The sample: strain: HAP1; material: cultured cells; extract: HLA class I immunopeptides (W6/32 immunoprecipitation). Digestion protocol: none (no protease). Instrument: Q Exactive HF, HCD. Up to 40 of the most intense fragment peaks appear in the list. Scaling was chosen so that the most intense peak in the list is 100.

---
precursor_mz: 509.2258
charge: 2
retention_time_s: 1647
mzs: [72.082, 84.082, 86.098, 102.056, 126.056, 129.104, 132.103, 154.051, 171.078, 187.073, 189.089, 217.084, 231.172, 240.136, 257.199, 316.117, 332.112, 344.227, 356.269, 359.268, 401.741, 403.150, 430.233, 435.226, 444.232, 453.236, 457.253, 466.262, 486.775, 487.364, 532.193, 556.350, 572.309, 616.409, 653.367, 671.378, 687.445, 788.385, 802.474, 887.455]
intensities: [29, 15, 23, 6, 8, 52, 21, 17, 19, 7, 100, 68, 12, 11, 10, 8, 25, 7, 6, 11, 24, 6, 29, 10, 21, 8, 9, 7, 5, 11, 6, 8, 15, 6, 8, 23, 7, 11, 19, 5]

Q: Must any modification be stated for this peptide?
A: Yes, it is modified: oxidation on M6.

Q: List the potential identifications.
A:
1. SEDAQM(ox)HAL: 0.99

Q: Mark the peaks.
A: {"immonium L/I": 86.098, "immonium E": 102.056, "y1": 132.103, "a2": 189.089, "b2": 217.084, "int(EDA)": 316.117, "b3": 332.112, "b4": 403.150}

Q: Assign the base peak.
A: At m/z 189.089: a2, corresponding to the first 2 residues (SE), charge 1+, minus CO.